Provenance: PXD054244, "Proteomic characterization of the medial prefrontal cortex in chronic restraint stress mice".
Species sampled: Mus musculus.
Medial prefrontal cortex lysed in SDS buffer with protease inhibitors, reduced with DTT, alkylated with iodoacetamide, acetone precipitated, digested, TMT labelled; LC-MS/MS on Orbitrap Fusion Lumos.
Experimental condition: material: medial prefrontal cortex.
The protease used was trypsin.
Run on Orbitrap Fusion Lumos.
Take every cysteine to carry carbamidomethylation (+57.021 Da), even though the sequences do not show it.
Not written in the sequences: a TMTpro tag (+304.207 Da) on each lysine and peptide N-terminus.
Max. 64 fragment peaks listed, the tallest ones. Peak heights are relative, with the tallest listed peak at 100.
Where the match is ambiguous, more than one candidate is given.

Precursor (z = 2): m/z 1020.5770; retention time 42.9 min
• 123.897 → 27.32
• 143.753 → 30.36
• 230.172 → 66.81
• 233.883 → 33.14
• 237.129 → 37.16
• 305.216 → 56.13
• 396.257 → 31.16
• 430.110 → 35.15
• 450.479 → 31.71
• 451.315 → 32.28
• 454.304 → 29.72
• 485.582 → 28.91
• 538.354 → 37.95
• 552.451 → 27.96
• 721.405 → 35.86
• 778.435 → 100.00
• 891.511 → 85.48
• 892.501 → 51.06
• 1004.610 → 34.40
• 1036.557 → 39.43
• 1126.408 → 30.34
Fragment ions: 451.315 y1 +K, 538.354 y2 +S, 892.501 y5 +PQE, 1036.557 y7 +SG, 721.405 b4, 778.435 b5 +G, 891.511 b6 +L, 1004.610 b7 +I, 305.216 whole tag
ID: SSLEGLISGPQESK (confidence 0.99)
Molecular formula: C76[13C]14H152N18[15N]4O30; Precursor error: -0.1 ppm; Bonds covered: 7 of 13; Protein: Nesprin-1 (Syne1, Q6ZWR6); Protein positions: 1243-1256; Taxon: Mus musculus; Precursor neutral mass: 2039.139 Da; Order taken from the database: S1-E4, S8-G9, P10-E12